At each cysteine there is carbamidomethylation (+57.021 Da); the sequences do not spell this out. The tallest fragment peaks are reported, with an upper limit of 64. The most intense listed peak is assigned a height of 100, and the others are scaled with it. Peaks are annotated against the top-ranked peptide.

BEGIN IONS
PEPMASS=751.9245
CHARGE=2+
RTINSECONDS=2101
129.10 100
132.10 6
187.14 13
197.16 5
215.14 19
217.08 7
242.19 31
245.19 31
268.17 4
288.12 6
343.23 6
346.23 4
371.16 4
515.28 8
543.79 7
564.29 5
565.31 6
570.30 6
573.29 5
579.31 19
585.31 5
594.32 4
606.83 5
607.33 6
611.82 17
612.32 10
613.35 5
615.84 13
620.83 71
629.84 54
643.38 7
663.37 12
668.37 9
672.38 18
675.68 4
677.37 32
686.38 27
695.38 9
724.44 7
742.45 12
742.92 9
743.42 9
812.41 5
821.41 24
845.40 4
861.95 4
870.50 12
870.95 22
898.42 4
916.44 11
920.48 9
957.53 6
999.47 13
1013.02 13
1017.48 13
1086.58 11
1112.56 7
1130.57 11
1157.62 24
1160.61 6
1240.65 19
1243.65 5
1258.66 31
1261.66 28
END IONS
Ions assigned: {"y1 +L": 132.10, "y2 +L": 245.19, "y3 +T": 346.23, "y12": 1160.61, "y13 +T": 1261.66, "y14++ +K": 695.38, "b2 +IK": 242.19, "b3 +T": 343.23, "b5 +GD": 515.28, "b6 +K": 643.38, "b7 +V": 742.45, "b9 +GA": 870.50, "b10 +S": 957.53, "b11 +E": 1086.58, "b11++": 543.79, "b12 +A": 1157.62, "b12++": 579.31, "b13 +T": 1258.66, "b13++": 629.84, "b14++ +L": 686.38, "y13-H2O": 1243.65, "b7-H2O": 724.44, "b12-H2O++": 570.30, "b13-H2O": 1240.65, "b13-H2O++": 620.83, "b14-H2O++": 677.37, "precursor-H2O++": 742.92, "internal TL-CO": 187.14, "internal TL": 215.14, "internal SE": 217.08, "internal ASE": 288.12, "precursor-H2O++ iso1": 743.42}
Leading candidate: IKTGDKVGASEATLL
Confidence in the match: 0.99
Lower-ranked matches: nothing close
Chemical formula: C65H115N17O23 | Calculated monoisotopic mass: 1501.8352 Da | Explained intensity: 59% | Bond coverage: 12 of 14 | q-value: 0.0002 | Measured neutral mass: 1501.834 Da

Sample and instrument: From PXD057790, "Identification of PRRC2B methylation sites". The material is from Homo sapiens. Conditions of this sample: strain: HEK 293T; extract: chymotrypsin digest. Cleaved with chymotrypsin. MS/MS on Q Exactive, fragmentation by HCD.